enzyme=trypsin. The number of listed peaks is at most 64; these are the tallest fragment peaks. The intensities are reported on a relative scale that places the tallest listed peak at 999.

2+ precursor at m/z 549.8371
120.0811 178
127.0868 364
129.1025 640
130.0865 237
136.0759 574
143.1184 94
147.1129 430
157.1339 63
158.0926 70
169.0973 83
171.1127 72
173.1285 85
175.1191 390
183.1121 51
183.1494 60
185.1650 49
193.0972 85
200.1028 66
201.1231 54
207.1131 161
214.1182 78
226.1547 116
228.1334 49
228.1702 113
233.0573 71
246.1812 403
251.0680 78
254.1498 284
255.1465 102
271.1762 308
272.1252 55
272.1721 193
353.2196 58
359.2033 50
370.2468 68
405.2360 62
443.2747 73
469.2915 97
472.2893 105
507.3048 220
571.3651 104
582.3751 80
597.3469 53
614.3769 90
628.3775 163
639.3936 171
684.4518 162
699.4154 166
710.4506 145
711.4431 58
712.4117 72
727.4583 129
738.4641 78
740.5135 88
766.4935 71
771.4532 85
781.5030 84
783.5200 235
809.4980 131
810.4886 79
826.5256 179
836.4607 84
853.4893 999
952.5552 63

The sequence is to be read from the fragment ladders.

The neutral mass of the precursor (m/z 549.8371, 2+) is 1097.660 Da.

b series, reading in from the N-terminus, initial value a proton (1.007):
b 469.2915: +468.2842 = an unassigned stretch
b 582.3751: +113.0836 = L/I
b 639.3936: +57.0185 = G
b 738.4641: +99.0705 = V
b 853.4893: +115.0252 = D
b 952.5552: +99.0659 = V
From: last b ion; to: whole peptide (MH+ - H2O); difference: 128.10 = K

From these steps alone: [gap 468.2842]LGVDVK. Any L could be I.

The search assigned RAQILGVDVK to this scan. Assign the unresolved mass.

- RAQI: calculated 468.281, observed 468.2842
The whole peptide comes to 1097.656 Da, against 1097.660 measured.

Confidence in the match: 99%
Ions assigned:
129.1025: y(1)-18
130.0865: y(1)-17
147.1129: y(1)
228.1702: y(2)-18
246.1812: y(2)
272.1252: int(GVD)
469.2915: b(4)
582.3751: b(5)
639.3936: b(6)
738.4641: b(7)
836.4607: b(8)-17
853.4893: b(8)
952.5552: b(9)